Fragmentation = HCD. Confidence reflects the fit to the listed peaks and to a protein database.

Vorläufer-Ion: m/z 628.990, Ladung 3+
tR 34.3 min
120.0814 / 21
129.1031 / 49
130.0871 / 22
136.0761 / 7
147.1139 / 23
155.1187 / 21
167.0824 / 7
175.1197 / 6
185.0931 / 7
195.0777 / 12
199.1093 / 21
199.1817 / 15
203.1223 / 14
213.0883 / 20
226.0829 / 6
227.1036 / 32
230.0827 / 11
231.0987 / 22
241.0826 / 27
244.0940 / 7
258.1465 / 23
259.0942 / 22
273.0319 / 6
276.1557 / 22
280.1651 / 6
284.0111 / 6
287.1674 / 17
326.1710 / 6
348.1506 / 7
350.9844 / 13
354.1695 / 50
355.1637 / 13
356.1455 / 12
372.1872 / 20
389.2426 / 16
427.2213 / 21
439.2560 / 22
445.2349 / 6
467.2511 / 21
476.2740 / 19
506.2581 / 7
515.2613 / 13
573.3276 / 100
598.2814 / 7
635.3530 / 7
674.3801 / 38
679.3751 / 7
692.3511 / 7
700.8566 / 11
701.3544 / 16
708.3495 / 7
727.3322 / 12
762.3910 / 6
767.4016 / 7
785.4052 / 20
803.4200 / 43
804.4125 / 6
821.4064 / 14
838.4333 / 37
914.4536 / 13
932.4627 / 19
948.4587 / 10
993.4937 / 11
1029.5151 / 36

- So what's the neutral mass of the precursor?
  1883.948 Da; that is (m/z − 1.00728) times 3.

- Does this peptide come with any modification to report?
  The answer is no.

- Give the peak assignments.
  147.1139 y1
276.1557 y2
389.2426 y3
476.2740 y4
573.3276 y5
287.1674 y5^2
674.3801 y6
803.4200 y7
932.4627 y8
1029.5151 y9
515.2613 y9^2
700.8566 y12^2
259.0942 b2
129.1031 y1-18
130.0871 y1-17
258.1465 y2-18
785.4052 y7-18
914.4536 y8-18
506.2581 y9-18^2
241.0826 b2-18
354.1695 b3-18
467.2511 b4-18
838.4333 b7-18
231.0987 a2
167.0824 internal PS-18
185.0931 internal PS
199.1093 internal TP
226.0829 internal NE-18
227.1036 internal EP
244.0940 internal NE
356.1455 internal EPE
372.1872 internal KNE
427.2213 internal PSIE
701.3544 y12^2 iso1

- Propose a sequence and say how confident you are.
  EELIKNEPEETPSIEK, 0.99

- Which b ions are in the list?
  b2.

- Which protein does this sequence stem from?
  Transcription factor SOX-5 (SOX5, P35711), residues 152 to 167.

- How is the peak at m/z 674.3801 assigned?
  m/z 674.3801 is labelled y6, which refers to the last 6 residues (TPSIEK), charge 1+.